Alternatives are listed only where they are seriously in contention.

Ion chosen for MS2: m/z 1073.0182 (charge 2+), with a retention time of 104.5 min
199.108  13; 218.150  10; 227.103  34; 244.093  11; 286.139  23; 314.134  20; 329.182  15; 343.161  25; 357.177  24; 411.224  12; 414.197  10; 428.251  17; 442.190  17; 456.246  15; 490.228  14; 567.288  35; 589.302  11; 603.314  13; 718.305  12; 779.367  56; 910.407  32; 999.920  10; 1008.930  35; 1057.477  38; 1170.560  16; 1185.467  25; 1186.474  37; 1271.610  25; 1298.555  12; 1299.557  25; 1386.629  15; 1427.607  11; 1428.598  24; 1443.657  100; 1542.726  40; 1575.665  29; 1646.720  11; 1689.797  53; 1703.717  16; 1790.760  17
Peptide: IGDAVFVGDTLFMPDYGTAR
Assignment confidence: 75%
Not ruled out: IGDAVFVGDTIFMPDYGTAR (20%)
These differ only by I and L, which have the same mass.
Fragment matches (top candidate):
244.09 internal GDA
286.14 b3
329.18 a4
343.16 internal GDAV
357.18 b4
428.25 a5
456.25 b5
567.29 y5
603.31 b6
779.37 y7
910.41 y8
1057.48 y9
1170.56 y10
1271.61 y11
1386.63 y12
1443.66 y13
1542.73 y14
1689.80 y15

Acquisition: This sample is of Methylocystis hydrogenophila origin. The enzyme used for digestion was trypsin. Measurements were performed with Q Exactive as the instrument.